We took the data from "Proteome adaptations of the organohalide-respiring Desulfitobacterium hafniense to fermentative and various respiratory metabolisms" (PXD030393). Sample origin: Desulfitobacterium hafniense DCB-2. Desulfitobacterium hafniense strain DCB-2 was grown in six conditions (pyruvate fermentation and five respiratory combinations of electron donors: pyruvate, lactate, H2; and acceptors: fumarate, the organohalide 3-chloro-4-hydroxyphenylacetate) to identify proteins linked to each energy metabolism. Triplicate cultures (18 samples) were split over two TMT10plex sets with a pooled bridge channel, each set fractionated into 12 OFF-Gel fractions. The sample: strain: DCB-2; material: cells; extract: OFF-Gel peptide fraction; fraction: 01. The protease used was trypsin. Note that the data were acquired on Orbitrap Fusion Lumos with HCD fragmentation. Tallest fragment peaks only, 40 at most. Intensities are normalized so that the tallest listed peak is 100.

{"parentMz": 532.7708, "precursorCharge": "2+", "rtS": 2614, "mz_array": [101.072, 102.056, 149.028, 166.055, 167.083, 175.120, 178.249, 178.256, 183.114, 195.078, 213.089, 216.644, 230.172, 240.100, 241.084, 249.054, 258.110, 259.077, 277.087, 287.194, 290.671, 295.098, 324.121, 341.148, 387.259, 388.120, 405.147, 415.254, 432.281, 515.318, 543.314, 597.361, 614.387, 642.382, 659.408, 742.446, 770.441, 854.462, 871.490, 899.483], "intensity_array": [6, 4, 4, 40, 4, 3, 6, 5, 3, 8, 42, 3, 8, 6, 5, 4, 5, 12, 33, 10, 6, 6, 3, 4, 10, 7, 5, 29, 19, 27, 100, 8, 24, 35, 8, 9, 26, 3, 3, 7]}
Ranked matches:
1. [TMT6plex]-GQQVQEM[Oxidation]	firm
Mods: a TMT 6/10/11-plex tag on the N-terminus and oxidation on M7
Chemical formula: C40[13C]4H74N11[15N]O16S
Calculated mass: 1063.5171 Da
Error: +9.3 ppm
Matched intensity: 71%
Source protein: Peptidase M16 domain protein (Dhaf_3667, B8FQZ7)
Organism: Desulfitobacterium hafniense
Specificity: one end was not made by the enzyme
Residues whose order the peaks leave open: none
Matched peaks: 166.055 -> y1, 295.098 -> y2, 287.194 -> b1, 415.254 -> b2, 543.314 -> b3, 642.382 -> b4, 770.441 -> b5, 899.483 -> b6, 277.087 -> y2-18, 405.147 -> y3-18, 387.259 -> a2, 515.318 -> a3, 614.387 -> a4, 742.446 -> a5, 871.490 -> a6, 240.100 -> internal QE-18, 258.110 -> internal QE, 101.072 -> Imm-Q, 102.056 -> Imm-E, 230.172 -> whole tag